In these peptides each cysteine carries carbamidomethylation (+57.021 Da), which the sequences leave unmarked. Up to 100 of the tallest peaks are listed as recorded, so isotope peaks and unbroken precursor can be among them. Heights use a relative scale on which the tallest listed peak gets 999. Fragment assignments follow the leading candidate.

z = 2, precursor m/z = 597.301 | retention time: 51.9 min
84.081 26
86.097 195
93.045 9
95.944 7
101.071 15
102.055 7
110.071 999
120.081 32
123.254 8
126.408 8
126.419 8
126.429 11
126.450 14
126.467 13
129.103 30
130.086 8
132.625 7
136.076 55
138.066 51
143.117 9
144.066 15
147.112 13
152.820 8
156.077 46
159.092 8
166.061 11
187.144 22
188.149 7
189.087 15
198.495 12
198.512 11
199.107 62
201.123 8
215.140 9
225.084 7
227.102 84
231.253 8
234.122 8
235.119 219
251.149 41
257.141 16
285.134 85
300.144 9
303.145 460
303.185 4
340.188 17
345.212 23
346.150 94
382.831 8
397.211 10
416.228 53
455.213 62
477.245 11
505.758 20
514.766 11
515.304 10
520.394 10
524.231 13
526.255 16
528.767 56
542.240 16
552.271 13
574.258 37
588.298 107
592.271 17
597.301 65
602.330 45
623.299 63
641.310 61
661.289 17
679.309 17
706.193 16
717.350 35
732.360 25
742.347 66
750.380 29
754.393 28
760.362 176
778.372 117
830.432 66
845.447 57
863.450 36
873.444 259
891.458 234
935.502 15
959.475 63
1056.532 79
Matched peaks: 303.145: y2 +HF, 416.228: y3 +I, 515.304: y4 +V, 602.330: y5 +S, 717.350: y6 +D, 830.432: y7 +I, 959.475: y8 +E, 1056.532: y9 +P, 528.767: y9++, 235.119: b2 +HP, 477.245: b4 +EI, 592.271: b5 +D, 679.309: b6 +S, 778.372: b7 +V, 891.458: b8 +I, 514.766: b9++ +H, 285.134: y2-H2O, 346.150: b3-H2O, 574.258: b5-H2O, 661.289: b6-H2O, 760.362: b7-H2O, 873.444: b8-H2O, 505.758: b9-H2O++, 750.380: a7, 588.298: precursor-H2O++, 597.301: precursor++, 199.107: internal-PE-CO, 227.102: internal-PE, 251.149: internal-IH, 340.188: internal-PEI, 455.213: internal-PEID, 641.310: internal-PEIDSV, 86.097: immonium L/I, 102.055: immonium E, 110.071: immonium H, 120.081: immonium F
Top candidate: HPEIDSVIHF, 0.99
PTMs: none; Calculated monoisotopic mass: 1192.5877 Da; Explained intensity: 81%; Cleavages seen: 9 of 9; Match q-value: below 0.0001; Source protein: UDP-glucose 4-epimerase (SMACR_01166, A0A8S8ZHJ5); Location: 75-84; Taxon: Sordaria macrospora; Cleavage: one end was not made by the enzyme; Residues whose order the peaks leave open: none

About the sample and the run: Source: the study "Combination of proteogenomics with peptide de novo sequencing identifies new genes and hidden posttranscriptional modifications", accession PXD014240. Source species: Sordaria macrospora. The sample: strain: R19027 (wild type); genotype: wild type; genome: PRJNA391581; material: mycelium; time: 7 days; medium: BMM liquid medium; method: trypsin digestion, pH 8. Protein cleavage by trypsin.